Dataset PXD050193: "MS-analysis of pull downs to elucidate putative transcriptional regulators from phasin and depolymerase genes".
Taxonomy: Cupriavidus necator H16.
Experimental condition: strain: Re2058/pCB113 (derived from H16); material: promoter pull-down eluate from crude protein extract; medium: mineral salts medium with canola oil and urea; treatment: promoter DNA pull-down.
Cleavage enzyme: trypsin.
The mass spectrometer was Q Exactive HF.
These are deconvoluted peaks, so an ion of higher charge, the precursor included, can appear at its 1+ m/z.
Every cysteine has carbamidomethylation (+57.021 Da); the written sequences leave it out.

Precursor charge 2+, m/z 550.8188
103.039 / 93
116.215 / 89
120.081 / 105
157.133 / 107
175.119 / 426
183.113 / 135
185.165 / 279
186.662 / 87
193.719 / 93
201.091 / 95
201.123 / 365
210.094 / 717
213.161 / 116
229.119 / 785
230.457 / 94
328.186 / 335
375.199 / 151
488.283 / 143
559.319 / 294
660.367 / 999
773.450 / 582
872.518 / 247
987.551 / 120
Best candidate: LDVLTALAER - very high
Modified residues: none; Monoisotopic mass: 1099.6237 Da; Share of listed intensity explained: 75%; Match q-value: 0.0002; Source protein: DNA mismatch repair protein MutS (mutS, Q0KCC0); Position in protein: 566-575; Observed mass: 1099.623 Da; Order not fixed by the main ion series: A8-E9
Assigned peaks: 175.119 y1; 185.165 int VL-CO; 201.123 a2; 213.161 int VL; 229.119 b2; 328.186 b3; 375.199 y3; 488.283 y4; 559.319 y5; 660.367 y6; 773.450 y7; 872.518 y8; 987.551 y9